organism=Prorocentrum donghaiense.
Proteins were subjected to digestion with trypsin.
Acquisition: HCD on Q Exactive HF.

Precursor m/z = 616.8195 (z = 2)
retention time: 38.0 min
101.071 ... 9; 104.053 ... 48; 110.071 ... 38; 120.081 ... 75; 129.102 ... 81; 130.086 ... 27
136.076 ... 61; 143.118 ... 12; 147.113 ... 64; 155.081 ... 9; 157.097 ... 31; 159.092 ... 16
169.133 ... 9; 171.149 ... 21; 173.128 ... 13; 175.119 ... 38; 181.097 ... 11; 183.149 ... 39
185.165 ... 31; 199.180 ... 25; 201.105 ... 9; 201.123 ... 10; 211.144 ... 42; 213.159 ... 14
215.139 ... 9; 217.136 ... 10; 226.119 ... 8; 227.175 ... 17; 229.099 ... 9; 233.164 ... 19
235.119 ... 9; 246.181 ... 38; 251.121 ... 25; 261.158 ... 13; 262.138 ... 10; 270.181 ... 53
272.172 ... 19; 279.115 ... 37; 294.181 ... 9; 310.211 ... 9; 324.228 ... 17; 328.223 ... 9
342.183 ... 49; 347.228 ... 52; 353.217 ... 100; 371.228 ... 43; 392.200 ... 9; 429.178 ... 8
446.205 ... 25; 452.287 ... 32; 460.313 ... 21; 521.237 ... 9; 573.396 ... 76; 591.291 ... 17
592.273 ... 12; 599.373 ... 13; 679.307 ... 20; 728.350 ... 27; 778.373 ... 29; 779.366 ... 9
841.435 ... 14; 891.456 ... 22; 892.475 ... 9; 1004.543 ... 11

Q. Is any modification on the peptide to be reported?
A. No, nothing to report.

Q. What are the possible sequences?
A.
* MFIIHEVMGR	0.98

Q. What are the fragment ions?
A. 175.119 = y1, 591.291 = y5, 728.350 = y6, 841.435 = y7, 279.115 = b2, 392.200 = b3, 251.121 = a2, 104.053 = M immonium, 110.071 = H immonium, 120.081 = F immonium

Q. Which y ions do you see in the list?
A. y1, y5, y6 and y7.

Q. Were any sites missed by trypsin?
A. None.

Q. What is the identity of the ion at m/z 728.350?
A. mz=728.350; ion=y6; description=the last 6 residues (HEVMGR), charge 1+

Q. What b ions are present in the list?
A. b2 and b3.